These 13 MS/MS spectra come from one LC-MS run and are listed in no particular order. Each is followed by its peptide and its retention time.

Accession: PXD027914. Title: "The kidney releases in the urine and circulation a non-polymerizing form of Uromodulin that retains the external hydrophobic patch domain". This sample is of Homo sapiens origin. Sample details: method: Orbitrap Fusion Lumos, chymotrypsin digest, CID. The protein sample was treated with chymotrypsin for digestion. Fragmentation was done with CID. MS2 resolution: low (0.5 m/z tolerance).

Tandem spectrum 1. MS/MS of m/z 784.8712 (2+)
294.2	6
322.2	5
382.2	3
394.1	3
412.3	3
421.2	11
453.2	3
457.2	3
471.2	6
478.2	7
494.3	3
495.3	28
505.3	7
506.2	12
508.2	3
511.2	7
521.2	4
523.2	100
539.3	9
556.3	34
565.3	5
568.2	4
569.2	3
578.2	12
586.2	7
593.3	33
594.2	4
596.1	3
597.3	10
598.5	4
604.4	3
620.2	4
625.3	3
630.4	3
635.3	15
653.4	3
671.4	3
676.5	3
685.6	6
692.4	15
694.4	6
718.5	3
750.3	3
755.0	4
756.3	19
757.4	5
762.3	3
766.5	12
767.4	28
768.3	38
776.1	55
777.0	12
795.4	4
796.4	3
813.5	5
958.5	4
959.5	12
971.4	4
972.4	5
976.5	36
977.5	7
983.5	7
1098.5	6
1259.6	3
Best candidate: QRADDKVYPGEQY
Conf.: 99%
Matched peaks: 421.2 is y3-H2O | 453.2 is b4-H2O | 471.2 is b4 | 478.2 is y4-H2O | 568.2 is b5-H2O | 586.2 is b5 | 593.3 is y5 | 594.2 is y5 isotope | 756.3 is y6 | 757.4 is y6 isotope | 776.1 is precursor-H2O^2+ | 795.4 is b7-H2O | 813.5 is b7 | 958.5 is b8-H2O | 959.5 is b8-NH3 | 976.5 is b8 | 977.5 is b8 isotope | 983.5 is y8 | 1098.5 is y9 | 1259.6 is b11
Recorded at 24.4 min

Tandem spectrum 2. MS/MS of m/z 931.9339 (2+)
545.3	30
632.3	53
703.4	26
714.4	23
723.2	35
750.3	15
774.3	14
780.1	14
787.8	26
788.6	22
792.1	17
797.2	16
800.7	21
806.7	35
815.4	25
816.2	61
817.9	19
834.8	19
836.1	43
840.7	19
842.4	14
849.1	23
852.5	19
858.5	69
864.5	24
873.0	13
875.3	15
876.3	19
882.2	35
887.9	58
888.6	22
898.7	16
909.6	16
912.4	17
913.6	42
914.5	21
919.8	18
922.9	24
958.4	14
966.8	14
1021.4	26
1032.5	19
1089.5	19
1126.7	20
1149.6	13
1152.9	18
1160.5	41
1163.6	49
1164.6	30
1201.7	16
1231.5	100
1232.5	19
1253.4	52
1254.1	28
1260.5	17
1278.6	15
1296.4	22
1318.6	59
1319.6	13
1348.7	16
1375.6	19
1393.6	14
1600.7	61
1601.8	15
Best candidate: DLQLDEKSC(cam)AASGPQPF
Conf.: 99%
Matched peaks: 545.3 is y5 | 632.3 is y6 | 703.4 is y7 | 714.4 is b6 | 774.3 is y8 | 817.9 is y15^2+ | 842.4 is b7 | 912.4 is b8-NH3 | 922.9 is precursor-H2O^2+ | 1021.4 is y10 | 1089.5 is b9 | 1149.6 is y11 | 1160.5 is b10 | 1231.5 is b11 | 1232.5 is b11 isotope | 1278.6 is y12 | 1318.6 is b12 | 1319.6 is b12 isotope | 1375.6 is b13 | 1393.6 is y13 | 1600.7 is b15 | 1601.8 is b15 isotope
Recorded at 77.1 min

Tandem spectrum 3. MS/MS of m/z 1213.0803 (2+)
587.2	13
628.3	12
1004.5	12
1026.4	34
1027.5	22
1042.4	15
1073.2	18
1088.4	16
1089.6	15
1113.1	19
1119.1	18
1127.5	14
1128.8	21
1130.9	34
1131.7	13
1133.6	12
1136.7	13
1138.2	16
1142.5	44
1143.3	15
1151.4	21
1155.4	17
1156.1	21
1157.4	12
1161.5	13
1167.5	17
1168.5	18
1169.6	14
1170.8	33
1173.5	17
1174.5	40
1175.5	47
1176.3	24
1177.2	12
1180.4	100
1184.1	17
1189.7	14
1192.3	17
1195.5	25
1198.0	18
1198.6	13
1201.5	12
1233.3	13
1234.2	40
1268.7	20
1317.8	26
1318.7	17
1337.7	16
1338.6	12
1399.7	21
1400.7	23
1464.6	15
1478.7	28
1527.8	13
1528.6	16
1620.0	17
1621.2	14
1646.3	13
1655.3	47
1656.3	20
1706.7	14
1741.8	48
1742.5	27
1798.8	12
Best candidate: DLSRDPSESTPLTPATEPLHDF
Conf.: 99%
Matched peaks: 587.2 is b5 | 628.3 is y5 | 1026.4 is y9 | 1027.5 is y9 isotope | 1073.2 is b20^2+ | 1088.4 is b10 | 1127.5 is y10 | 1130.9 is b21^2+ | 1167.5 is b11-H2O | 1168.5 is b11-NH3 | 1169.6 is b11-NH3 isotope | 1337.7 is y12 | 1338.6 is y12 isotope | 1399.7 is b13 | 1400.7 is b13 isotope | 1478.7 is b14-H2O | 1741.8 is y16
Recorded at 94.4 min

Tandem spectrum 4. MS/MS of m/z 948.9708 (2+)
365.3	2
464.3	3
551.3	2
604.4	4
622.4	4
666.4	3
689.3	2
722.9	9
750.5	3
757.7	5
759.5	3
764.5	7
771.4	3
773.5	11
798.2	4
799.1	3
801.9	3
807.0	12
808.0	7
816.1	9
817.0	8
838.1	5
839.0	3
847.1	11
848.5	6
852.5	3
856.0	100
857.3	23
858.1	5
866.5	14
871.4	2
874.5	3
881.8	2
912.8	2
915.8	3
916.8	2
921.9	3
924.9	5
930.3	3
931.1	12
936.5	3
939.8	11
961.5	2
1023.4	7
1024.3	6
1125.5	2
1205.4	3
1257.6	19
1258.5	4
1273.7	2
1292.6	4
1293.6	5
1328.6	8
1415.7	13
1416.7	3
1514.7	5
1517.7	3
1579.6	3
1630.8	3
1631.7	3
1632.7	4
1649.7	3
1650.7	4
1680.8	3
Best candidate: SVPVVSAPHSPSQDELTF
Conf.: 99%
Matched peaks: 365.3 is b4-H2O | 464.3 is b5-H2O | 551.3 is b6-H2O | 622.4 is b7-H2O | 807.0 is b16-H2O^2+ | 816.1 is b16^2+ | 847.1 is y16-H2O^2+ | 856.0 is y16^2+ | 866.5 is b17^2+ | 874.5 is b9 | 936.5 is y8 | 939.8 is precursor-H2O^2+ | 961.5 is b10 | 1023.4 is y9 | 1257.6 is y11 | 1258.5 is y11 isotope | 1273.7 is b13 | 1328.6 is y12 | 1415.7 is y13 | 1416.7 is y13 isotope | 1514.7 is y14 | 1517.7 is b15 | 1630.8 is b16 | 1631.7 is b16 isotope
Recorded at 87.2 min

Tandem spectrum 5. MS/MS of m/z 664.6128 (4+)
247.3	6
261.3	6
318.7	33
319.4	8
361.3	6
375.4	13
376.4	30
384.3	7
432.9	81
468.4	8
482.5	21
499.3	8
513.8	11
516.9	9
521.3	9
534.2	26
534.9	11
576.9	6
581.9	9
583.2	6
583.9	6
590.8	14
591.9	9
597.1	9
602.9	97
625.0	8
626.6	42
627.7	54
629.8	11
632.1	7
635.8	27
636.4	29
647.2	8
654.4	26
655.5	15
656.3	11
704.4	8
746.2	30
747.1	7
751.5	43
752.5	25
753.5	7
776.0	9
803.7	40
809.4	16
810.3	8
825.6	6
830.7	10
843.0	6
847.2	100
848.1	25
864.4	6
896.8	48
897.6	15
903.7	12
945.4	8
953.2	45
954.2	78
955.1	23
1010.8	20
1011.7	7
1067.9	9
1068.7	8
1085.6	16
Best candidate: RNLHDLDVSDNQLERVPPVIRGL
Conf.: 99%
Matched peaks: 261.3 is b4^2+ | 318.7 is b5^2+ | 375.4 is b6^2+ | 376.4 is y7^2+ | 384.3 is b3 | 432.9 is b7^2+ | 482.5 is b8^2+ | 521.3 is b4 | 583.2 is b10^2+ | 602.9 is b15^3+ | 625.0 is y11^2+ | 635.8 is b16^3+ | 636.4 is b5 or y6-H2O | 654.4 is y6 | 655.5 is y6 isotope | 704.4 is b12^2+ | 746.2 is y13^2+ | 751.5 is y7 | 752.5 is y7 isotope | 803.7 is y14^2+ | 825.6 is b14^2+ | 847.2 is y15^2+ | 864.4 is b7 | 896.8 is y16^2+ | 903.7 is b15^2+ | 953.2 is b16^2+ | 954.2 is y17^2+ | 1010.8 is y18^2+ | 1067.9 is y19^2+
Recorded at 90.3 min

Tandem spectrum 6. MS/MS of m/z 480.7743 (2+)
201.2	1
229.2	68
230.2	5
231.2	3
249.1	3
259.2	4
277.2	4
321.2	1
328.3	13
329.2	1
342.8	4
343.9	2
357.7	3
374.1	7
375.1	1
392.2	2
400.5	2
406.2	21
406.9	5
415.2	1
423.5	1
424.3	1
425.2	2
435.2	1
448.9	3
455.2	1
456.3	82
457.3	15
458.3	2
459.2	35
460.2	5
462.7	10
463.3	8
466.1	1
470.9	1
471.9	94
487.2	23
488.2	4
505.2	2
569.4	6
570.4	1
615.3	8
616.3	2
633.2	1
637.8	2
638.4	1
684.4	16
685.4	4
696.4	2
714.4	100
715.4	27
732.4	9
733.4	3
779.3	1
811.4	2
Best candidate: EFDIKVPL
Conf.: 99%
Matched peaks: 229.2 is y2 | 249.1 is a2 | 259.2 is b2-H2O | 277.2 is b2 | 328.3 is y3 | 342.8 is y6^2+ | 374.1 is b3-H2O | 375.1 is b3-H2O isotope | 392.2 is b3 | 406.2 is b7-H2O^2+ | 456.3 is y4 | 457.3 is y4 isotope | 471.9 is precursor-H2O^2+ | 487.2 is b4-H2O | 569.4 is y5 | 570.4 is y5 isotope | 615.3 is b5-H2O | 684.4 is y6 | 685.4 is y6 isotope | 714.4 is b6-H2O | 732.4 is b6 | 733.4 is b6 isotope
Recorded at 99.0 min

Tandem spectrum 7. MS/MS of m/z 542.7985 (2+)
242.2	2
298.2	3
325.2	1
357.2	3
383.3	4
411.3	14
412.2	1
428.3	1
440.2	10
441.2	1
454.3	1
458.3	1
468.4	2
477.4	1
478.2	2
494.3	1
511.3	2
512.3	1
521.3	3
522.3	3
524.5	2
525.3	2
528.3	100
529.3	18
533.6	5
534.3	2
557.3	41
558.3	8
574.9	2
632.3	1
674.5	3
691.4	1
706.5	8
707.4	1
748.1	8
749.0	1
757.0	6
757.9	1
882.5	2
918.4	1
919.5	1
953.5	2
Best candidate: DLQTVPVEAL
Conf.: 99%
Matched peaks: 357.2 is b3 | 440.2 is b4-H2O | 528.3 is y5 | 529.3 is y5 isotope | 557.3 is b5 | 558.3 is b5 isotope
Recorded at 100.0 min

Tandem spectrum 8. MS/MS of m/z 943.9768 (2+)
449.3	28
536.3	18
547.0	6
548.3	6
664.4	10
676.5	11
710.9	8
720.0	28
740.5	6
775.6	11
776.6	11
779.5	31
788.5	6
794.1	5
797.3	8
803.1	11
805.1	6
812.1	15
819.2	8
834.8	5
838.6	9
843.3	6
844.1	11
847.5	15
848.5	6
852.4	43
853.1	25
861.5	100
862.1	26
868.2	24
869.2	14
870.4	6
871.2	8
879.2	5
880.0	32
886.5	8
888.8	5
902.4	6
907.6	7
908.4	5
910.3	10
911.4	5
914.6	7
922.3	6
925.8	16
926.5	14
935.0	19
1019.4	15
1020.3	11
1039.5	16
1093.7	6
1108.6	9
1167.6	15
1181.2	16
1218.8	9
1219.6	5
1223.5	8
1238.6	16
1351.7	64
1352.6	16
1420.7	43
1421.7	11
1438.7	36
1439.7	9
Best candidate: KHRLEDMEQALSPSVF
Conf.: 99%
Matched peaks: 449.3 is y4 | 536.3 is y5 | 664.4 is b5 | 676.5 is b11^2+ | 720.0 is b12^2+ | 779.5 is b6 | 861.5 is b15^2+ | 880.0 is y15^2+ | 935.0 is precursor-H2O^2+ | 1039.5 is b8 | 1108.6 is y10 | 1167.6 is b9 | 1223.5 is y11 | 1238.6 is b10 | 1351.7 is b11 | 1352.6 is y12 | 1420.7 is b12-H2O | 1438.7 is b12 | 1439.7 is b12 isotope
Recorded at 77.6 min

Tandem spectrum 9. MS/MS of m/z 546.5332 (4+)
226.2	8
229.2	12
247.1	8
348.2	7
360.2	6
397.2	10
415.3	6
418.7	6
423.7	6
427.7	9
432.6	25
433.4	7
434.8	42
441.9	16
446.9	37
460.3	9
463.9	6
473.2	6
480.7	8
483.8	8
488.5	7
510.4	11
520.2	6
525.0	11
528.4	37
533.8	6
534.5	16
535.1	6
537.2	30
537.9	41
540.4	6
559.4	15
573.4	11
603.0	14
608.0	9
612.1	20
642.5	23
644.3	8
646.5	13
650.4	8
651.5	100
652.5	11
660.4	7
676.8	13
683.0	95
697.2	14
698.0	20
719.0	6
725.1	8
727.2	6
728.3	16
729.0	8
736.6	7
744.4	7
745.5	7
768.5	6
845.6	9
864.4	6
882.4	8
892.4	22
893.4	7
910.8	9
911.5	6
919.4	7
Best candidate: HPKMGPSFPSPKPGSERLSF
Conf.: 99%
Matched peaks: 348.2 is y3-H2O | 434.8 is y12^3+ | 441.9 is b8^2+ | 446.9 is y8^2+ | 483.8 is y13^3+ | 525.0 is b10-H2O^2+ | 533.8 is b10^2+ | 559.4 is y10^2+ | 573.4 is b11-H2O^2+ | 603.0 is y11^2+ | 646.5 is b12^2+ | 651.5 is y12^2+ or y5 | 683.0 is y19^3+ | 725.1 is y13^2+ | 768.5 is y14^2+ | 845.6 is y16^2+ | 864.4 is b8-H2O | 882.4 is b8 | 892.4 is y8 | 893.4 is y8 isotope | 910.8 is y17^2+
Recorded at 51.4 min

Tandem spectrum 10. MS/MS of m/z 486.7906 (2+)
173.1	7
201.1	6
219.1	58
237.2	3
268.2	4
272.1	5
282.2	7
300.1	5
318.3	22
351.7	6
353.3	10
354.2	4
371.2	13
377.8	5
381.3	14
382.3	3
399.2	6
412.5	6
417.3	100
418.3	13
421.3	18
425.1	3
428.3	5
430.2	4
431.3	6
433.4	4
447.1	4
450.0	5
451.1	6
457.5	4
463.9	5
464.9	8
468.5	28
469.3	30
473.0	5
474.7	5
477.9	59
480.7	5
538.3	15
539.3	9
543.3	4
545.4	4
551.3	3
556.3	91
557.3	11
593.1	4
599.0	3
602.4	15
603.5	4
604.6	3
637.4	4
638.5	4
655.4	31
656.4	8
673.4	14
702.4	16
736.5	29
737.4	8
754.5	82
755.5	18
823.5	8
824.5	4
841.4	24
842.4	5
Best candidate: VTVAGQVVSL
Conf.: 99%
Matched peaks: 173.1 is a2 | 219.1 is y2 | 272.1 is a3 | 282.2 is b3-H2O | 318.3 is y3 | 353.3 is b4-H2O | 371.2 is b4 | 399.2 is y4-H2O | 417.3 is y4 | 418.3 is y4 isotope | 428.3 is b5 | 477.9 is precursor-H2O^2+ | 538.3 is b6-H2O | 545.4 is y5 | 556.3 is b6 | 557.3 is b6 isotope | 602.4 is y6 | 603.5 is y6 isotope | 637.4 is b7-H2O | 655.4 is b7 | 673.4 is y7 | 736.5 is b8-H2O | 754.5 is b8 | 823.5 is b9-H2O | 841.4 is b9 | 842.4 is b9 isotope
Recorded at 86.2 min

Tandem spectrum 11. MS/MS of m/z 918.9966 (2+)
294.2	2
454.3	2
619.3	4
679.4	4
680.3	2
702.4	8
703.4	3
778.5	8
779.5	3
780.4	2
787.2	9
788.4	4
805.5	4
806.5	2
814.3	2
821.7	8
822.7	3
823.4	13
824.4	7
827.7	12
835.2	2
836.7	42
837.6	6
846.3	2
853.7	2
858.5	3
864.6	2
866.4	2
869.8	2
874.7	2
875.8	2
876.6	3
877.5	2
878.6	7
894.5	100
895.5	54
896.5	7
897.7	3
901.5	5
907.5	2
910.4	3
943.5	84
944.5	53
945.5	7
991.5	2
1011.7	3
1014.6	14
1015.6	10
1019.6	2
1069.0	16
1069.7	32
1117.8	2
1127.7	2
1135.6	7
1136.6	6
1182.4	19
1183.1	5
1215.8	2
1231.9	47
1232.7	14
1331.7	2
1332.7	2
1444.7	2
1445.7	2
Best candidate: HAVVSESLAPGSPVLQVF
Conf.: 99%
Matched peaks: 702.4 is y6 | 703.4 is y6 isotope | 787.2 is b16^2+ | 805.5 is b8-H2O | 806.5 is b8-H2O isotope | 823.4 is b8 | 824.4 is b8 isotope | 836.7 is b17^2+ | 894.5 is b9 | 895.5 is b9 isotope | 943.5 is y9 | 944.5 is y9 isotope | 991.5 is b10 | 1014.6 is y10 | 1015.6 is y10 isotope | 1127.7 is y11 | 1135.6 is b12 | 1136.6 is b12 isotope | 1331.7 is b14 | 1332.7 is b14 isotope | 1444.7 is b15 | 1445.7 is b15 isotope
Recorded at 116.9 min

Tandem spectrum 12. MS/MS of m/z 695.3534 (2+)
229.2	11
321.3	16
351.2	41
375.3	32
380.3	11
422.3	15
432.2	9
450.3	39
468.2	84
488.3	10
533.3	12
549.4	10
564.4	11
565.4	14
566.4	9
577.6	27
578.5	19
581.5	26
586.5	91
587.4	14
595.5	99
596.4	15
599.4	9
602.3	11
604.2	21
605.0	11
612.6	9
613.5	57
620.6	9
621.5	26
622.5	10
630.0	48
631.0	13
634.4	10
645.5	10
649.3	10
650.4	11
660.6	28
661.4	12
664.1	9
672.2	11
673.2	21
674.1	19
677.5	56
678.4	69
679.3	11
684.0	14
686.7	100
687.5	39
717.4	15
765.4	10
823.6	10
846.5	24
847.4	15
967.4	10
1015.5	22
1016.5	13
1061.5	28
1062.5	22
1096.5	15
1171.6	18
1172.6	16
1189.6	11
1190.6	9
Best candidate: TVQSQEDNLRSL
Conf.: 99%
Matched peaks: 375.3 is y3 | 488.3 is y4 | 586.5 is b10^2+ or y10-H2O^2+ | 595.5 is y10^2+ | 602.3 is y5 | 630.0 is b11^2+ | 673.2 is b6 | 686.7 is precursor-H2O^2+ | 717.4 is y6 | 846.5 is y7 | 847.4 is y7 isotope | 1015.5 is b9 | 1016.5 is b9 isotope | 1061.5 is y9 | 1062.5 is y9 isotope | 1171.6 is b10 | 1172.6 is b10 isotope | 1189.6 is y10 | 1190.6 is y10 isotope
Recorded at 37.7 min

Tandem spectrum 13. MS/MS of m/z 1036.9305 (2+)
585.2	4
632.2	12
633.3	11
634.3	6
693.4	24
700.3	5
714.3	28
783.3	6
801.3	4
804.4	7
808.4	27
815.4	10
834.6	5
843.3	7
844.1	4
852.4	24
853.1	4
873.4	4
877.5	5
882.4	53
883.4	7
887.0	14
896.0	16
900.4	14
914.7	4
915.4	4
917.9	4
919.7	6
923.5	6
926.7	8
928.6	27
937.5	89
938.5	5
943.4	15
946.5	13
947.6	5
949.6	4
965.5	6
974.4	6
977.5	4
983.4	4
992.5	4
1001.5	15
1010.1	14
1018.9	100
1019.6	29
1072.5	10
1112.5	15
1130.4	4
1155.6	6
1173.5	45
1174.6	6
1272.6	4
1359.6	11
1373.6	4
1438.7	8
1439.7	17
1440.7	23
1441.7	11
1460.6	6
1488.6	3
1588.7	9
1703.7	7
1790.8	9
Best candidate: (pyro)-QSGNSQESVTEQDSKDSTY
Conf.: 99%
Matched peaks: 585.2 is b6 | 700.3 is y6 | 714.3 is b7 | 783.3 is b8-H2O | 801.3 is b8 | 815.4 is y7 | 852.4 is y15^2+ or b16^2+ | 882.4 is b9-H2O | 896.0 is b17^2+ | 900.4 is b9 | 937.5 is b18-H2O^2+ or y17^2+ | 943.4 is y8 | 946.5 is b18^2+ | 983.4 is b10-H2O | 1001.5 is b10 | 1072.5 is y9 | 1112.5 is b11-H2O | 1130.4 is b11 | 1155.6 is y10-H2O | 1173.5 is y10 | 1174.6 is y10 isotope | 1272.6 is y11 | 1359.6 is y12 | 1373.6 is b13 | 1460.6 is b14 | 1488.6 is y13 | 1588.7 is b15 | 1790.8 is b17
Recorded at 35.4 min